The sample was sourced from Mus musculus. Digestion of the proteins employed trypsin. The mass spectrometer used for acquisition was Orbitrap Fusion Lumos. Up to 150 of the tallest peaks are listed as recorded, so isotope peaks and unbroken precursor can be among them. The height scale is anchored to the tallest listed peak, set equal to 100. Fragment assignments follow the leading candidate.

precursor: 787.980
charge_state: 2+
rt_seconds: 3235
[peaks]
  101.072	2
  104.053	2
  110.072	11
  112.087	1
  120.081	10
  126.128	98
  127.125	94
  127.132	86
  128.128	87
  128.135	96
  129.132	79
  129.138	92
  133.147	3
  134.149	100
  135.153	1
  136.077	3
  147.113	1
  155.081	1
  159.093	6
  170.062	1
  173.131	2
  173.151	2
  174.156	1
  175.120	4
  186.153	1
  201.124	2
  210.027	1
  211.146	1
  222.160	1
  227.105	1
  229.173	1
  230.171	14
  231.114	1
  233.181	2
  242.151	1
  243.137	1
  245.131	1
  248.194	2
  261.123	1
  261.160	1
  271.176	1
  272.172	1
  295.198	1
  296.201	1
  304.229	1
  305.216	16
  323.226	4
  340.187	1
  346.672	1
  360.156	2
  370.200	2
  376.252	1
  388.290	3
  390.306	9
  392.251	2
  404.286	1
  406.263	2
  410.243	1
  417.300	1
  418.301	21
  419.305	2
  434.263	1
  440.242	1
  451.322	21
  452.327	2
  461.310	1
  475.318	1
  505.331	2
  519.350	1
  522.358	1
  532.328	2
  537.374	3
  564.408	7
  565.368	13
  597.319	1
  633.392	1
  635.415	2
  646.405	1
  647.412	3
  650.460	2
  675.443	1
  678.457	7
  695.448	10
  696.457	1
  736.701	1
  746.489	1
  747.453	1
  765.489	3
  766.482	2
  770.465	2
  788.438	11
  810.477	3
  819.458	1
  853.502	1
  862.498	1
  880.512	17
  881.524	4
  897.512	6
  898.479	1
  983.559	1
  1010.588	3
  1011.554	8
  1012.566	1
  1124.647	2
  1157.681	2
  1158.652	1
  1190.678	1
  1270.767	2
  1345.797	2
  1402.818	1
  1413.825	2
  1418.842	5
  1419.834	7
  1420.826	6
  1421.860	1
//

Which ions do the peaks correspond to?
[(104.053, "M immonium"), (120.081, "F immonium"), (126.128, "tag reporter"), (127.125, "tag reporter"), (127.132, "tag reporter"), (128.128, "tag reporter"), (128.135, "tag reporter"), (129.132, "tag reporter"), (129.138, "tag reporter"), (133.147, "tag reporter"), (134.149, "tag reporter"), (135.153, "tag reporter"), (173.131, "LS-CO internal"), (201.124, "LS internal"), (245.131, "MI internal"), (261.160, "FL internal"), (305.216, "whole tag"), (390.306, "a1"), (418.301, "b1"), (419.305, "b1 13C"), (451.322, "y1"), (452.327, "y1 13C"), (537.374, "a2"), (564.408, "y2"), (565.368, "b2"), (650.460, "a3"), (678.457, "b3"), (695.448, "y3"), (696.457, "y3 13C"), (765.489, "b4"), (810.477, "y4"), (862.498, "b5-H2O"), (880.512, "b5"), (897.512, "y5"), (983.559, "a6"), (1010.588, "y6"), (1011.554, "b6"), (1012.566, "b6 13C"), (1124.647, "b7")]

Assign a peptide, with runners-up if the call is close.
(tmtpro)-LFLSDMIK(tmtpro)
Estimated probability: 99%
Competing matches: none in contention

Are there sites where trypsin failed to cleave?
No.

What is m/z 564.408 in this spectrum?
You are looking at y2 at m/z 564.408, which corresponds to the last 2 residues (IK), charge 1+.